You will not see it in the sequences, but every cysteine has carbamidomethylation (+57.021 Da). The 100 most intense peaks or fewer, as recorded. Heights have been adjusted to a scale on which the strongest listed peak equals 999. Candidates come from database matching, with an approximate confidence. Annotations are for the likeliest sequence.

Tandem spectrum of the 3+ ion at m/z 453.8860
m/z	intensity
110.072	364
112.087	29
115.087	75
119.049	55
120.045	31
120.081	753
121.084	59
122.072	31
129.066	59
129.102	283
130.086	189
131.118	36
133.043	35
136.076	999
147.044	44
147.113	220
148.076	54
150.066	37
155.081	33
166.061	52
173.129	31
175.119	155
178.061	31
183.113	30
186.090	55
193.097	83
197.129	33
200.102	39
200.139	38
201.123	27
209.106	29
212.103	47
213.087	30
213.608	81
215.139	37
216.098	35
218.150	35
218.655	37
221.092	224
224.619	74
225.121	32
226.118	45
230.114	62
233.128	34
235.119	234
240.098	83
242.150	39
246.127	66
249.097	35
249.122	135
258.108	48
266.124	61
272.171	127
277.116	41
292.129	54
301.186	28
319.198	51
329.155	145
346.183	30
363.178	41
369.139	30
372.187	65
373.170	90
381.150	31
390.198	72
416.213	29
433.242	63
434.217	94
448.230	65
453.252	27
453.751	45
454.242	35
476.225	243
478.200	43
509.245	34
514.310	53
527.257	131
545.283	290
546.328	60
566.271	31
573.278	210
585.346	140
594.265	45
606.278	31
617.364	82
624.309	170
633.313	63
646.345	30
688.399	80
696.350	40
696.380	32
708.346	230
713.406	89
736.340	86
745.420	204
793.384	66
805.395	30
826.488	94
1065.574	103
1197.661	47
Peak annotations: y1 +K = 147.113 | y3 +QD = 390.198 | y4 +H = 527.257 | y5 +P = 624.309 | b3 +GDR = 329.155 | b4 +F = 476.225 | b5 +P = 573.278 | b6 +Y = 736.340 | y1-H2O = 129.102 | y1-NH3 = 130.086 | y3-H2O = 372.187 | y3-NH3 = 373.170 | y4-H2O = 509.245 | a4 = 448.230 | a5 = 545.283 | a6 = 708.346 | internal-PH = 235.119 | internal-HQ = 266.124 | internal-PHQ = 363.178 | internal-HQD = 381.150 | immonium H = 110.072 | immonium R-NH3 = 112.087 | immonium F = 120.081 | immonium Y = 136.076 | immonium F isotope = 121.084
Peptide candidates:
1) GDRFPYPHQDK [0.99]
Modifications: none
Chemical formula: C61H86N18O18
Monoisotopic mass: 1358.6367 Da
Error: -0.4 ppm
Matched intensity: 54%
Bonds covered: 7 of 10
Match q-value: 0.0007
Observed mass: 1358.636 Da

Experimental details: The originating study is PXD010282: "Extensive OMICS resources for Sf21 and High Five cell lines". Organisms in this study: Spodoptera frugiperda and Trichoplusia ni. Sample conditions: strain: Sf21; material: cells; extract: tryptic peptides, high pH reversed-phase prefractionated; method: MaxQuant Andromeda peak list, HCD FTMS. Protease for the digest: trypsin. Fragment m/z values are singly charged equivalents where a charge could be assigned, and as recorded otherwise.